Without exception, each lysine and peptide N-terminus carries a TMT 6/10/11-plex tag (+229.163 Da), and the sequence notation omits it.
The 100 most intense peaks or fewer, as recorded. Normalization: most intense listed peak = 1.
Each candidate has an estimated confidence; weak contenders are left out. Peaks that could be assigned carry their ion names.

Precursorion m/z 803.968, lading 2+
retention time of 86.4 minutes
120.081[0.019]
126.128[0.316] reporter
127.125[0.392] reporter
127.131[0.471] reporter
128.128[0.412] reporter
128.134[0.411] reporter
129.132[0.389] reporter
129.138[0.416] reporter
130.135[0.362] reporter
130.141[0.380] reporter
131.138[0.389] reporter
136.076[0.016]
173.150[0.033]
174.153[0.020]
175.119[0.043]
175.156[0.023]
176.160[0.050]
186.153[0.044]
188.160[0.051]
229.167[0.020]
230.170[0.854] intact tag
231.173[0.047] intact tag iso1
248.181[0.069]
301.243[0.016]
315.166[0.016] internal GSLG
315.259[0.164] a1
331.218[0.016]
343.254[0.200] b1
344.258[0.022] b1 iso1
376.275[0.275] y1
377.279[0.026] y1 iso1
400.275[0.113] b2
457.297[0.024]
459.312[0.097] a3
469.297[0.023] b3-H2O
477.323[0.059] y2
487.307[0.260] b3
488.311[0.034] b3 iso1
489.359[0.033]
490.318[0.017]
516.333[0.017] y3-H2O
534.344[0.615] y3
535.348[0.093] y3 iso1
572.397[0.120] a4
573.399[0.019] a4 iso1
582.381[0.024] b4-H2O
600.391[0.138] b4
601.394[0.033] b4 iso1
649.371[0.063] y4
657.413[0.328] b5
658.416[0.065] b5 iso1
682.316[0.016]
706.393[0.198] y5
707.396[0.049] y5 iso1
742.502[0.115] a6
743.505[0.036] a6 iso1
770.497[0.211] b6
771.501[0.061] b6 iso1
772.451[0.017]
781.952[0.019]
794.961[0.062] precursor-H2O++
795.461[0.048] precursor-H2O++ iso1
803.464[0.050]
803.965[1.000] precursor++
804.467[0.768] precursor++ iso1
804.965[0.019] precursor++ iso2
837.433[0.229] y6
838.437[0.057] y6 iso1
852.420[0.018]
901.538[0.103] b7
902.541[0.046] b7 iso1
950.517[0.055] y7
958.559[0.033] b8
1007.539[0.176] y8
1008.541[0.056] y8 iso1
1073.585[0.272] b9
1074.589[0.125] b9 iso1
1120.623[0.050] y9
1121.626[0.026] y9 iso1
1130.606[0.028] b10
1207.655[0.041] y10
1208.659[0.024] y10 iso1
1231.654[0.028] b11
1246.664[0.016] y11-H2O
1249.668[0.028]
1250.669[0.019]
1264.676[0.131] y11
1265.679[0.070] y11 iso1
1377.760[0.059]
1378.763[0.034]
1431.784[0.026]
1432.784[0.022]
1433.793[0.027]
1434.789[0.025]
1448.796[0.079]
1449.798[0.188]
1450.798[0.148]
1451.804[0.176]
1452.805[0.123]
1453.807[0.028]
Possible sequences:
1. LGSLGIMGDGTK: 0.99
Modifications: only the fixed ones; Intensity explained: 88%; Observed mass: 1605.921 Da

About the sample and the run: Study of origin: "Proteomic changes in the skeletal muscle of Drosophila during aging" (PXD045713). The sample was obtained from Drosophila melanogaster. Protease: trypsin. Precursors were fragmented using HCD; instrument: Orbitrap Fusion.